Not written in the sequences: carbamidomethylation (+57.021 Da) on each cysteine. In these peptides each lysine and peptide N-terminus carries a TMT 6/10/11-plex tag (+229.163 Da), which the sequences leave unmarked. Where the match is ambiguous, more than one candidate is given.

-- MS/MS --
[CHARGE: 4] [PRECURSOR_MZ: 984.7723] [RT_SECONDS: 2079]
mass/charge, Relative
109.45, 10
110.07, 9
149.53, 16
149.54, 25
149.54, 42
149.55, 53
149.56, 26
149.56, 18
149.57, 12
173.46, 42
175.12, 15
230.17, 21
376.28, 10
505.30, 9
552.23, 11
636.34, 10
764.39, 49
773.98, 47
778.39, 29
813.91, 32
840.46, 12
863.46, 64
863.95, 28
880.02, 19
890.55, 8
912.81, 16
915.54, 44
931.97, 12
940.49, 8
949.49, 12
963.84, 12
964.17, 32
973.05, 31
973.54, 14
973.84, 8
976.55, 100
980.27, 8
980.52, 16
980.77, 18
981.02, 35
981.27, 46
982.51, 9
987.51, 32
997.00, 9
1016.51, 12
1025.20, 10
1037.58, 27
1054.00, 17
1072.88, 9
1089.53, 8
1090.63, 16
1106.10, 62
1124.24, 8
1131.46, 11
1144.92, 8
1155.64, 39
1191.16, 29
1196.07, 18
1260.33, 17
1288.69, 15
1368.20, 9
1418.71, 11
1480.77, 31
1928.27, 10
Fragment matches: 976.55 -> b6, 863.46 -> b5, 1106.10 -> y18++, 764.39 -> b4, 773.98 -> y12++, 981.27 -> precursor-NH3++++ M+3, 915.54 -> y15++, 1155.64 -> y19++, 981.02 -> precursor-NH3++++ M+2, 987.51 -> y25+++, 813.91 -> b12++, 1480.77 -> y25++, 973.05 -> y16++, 778.39 -> b11++, 1191.16 -> y20++, 1037.58 -> y17++, 230.17 -> intact tag, 880.02 -> y14++, 980.77 -> precursor-NH3++++ M+1, 1054.00 -> b16++, 980.52 -> precursor-NH3++++, 1090.63 -> y10, 175.12 -> y1, 931.97 -> b14++, 949.49 -> b21+++, 1418.71 -> b10, 636.34 -> b3, 1025.20 -> y26+++, 505.30 -> b2, 1368.20 -> y23++, 110.07 -> imm(H), 1072.88 -> b25+++, 890.55 -> y8, 980.27 -> precursor-H2O++++, 1089.53 -> b17++
Match: FQMQVLPQCGHAVHEDAPDKVAEAVATFLIR
Match confidence: confident
Close rivals: none found
Precursor error: +0.2 ppm
Matched intensity: 65%
Organism: Homo sapiens
Neutral mass: 3935.060 Da
Residues the ladder does not order: F1-Q2, P7-Q8, C9-G10, P18-D19, K20-V21, A22-E23, A24-V25, A26-I30

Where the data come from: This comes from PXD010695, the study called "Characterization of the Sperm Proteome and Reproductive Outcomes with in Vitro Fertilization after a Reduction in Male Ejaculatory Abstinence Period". Sample from Homo sapiens. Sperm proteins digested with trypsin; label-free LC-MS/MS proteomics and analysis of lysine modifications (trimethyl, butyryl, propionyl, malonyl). Sample conditions: material: sperm from semen; clinical group: normal. Digestion of the proteins employed trypsin. The instrument was Orbitrap Fusion, and the fragmentation method was HCD.